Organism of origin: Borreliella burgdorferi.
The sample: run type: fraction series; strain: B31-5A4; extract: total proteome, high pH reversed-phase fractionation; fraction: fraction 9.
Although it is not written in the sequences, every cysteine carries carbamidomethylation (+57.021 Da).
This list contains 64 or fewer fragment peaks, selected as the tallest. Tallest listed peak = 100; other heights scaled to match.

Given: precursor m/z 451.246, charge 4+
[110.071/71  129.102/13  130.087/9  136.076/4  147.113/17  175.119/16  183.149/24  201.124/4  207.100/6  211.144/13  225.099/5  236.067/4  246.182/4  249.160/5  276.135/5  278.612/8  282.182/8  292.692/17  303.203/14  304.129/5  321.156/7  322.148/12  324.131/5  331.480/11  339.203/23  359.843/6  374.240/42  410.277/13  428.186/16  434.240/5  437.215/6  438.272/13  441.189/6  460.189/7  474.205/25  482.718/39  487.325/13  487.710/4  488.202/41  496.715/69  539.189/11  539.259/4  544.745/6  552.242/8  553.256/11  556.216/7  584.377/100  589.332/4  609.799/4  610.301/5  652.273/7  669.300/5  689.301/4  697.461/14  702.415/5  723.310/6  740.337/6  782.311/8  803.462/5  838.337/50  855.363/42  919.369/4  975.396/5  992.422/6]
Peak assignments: no assignments
Peptide call: unidentified
Neutral mass: 1800.955 Da